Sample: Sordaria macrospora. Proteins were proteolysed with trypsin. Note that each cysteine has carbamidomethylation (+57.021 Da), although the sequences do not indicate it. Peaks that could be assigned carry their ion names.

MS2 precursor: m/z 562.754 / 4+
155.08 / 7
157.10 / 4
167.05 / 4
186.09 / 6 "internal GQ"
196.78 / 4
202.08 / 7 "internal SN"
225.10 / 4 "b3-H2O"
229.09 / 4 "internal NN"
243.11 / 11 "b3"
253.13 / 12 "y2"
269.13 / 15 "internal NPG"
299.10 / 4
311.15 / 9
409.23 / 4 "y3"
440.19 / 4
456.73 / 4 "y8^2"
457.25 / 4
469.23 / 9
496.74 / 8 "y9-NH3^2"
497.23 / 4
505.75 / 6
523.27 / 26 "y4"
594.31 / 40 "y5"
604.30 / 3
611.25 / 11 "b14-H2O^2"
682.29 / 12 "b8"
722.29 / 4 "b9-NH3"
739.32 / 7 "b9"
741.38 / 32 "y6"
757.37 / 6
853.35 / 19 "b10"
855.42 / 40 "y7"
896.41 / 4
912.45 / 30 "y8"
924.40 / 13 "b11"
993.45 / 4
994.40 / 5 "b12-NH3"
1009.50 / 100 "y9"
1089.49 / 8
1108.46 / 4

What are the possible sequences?
GGQASHGSGNASNNPGNFANRPH
Confidence in the match: 0.99

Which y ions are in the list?
y2, y3, y4, y5, y6, y7, y8 and y9.

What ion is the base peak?
m/z 1009.50: y9, the last 9 residues (PGNFANRPH), charge 1+.

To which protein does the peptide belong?
Conidiation-specific protein 10 (SMACR_03018, A0A8S8ZJL9), residues 27 to 49.

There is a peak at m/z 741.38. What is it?
Ion: y6. m/z: 741.38. Corresponds to the last 6 residues (FANRPH), charge 1+.